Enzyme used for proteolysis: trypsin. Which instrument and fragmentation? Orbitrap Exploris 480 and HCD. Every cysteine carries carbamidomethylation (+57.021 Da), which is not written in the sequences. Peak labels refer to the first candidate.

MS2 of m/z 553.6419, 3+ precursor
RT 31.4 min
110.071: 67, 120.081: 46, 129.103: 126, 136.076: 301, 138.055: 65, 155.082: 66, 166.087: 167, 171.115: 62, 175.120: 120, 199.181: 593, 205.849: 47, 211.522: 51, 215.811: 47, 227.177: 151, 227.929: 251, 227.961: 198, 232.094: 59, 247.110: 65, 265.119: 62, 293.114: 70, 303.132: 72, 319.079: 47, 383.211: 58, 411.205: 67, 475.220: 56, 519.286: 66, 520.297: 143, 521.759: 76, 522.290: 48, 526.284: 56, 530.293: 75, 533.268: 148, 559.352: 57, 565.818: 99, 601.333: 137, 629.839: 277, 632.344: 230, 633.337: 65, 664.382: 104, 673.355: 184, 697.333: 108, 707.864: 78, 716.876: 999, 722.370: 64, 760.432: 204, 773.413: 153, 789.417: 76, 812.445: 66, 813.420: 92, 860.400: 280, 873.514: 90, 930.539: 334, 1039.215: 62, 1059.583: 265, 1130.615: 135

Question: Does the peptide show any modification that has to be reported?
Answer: No reportable modification.

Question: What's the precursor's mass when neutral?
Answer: 1657.904 Da, obtained as 3 × (m/z − 1.00728).

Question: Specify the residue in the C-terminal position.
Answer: Arginine, i.e. R.

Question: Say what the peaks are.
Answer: y1 (175.120), y4 (533.268), y5 (632.344), y6 (760.432), y7 (873.514), y8 (930.539), y9 (1059.583), y9^2 (530.293), y10 (1130.615), y10^2 (565.818), y11^2 (601.333), y12^2 (629.839), y13^2 (673.355), y14^2 (716.876), y15^2 (773.413), b2 (227.177), y14-18^2 (707.864), a2 (199.181), int(GL) (171.115), int(SSG) (232.094), int(SSGA) (303.132)

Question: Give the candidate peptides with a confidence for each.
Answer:
  LLSSGAAEGLKVQTER (99%)

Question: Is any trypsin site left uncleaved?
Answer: Cleavage was missed after K11, for a total of 1.

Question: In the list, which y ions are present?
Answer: y1, y4, y5, y6, y7, y8, y9, y10, y11, y12, y13, y14 and y15.

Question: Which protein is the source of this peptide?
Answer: IgLON family member 5 (Iglon5, A0AAX6Q500, Heterocephalus glaber), residues 253 to 268.

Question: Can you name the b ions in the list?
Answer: b2.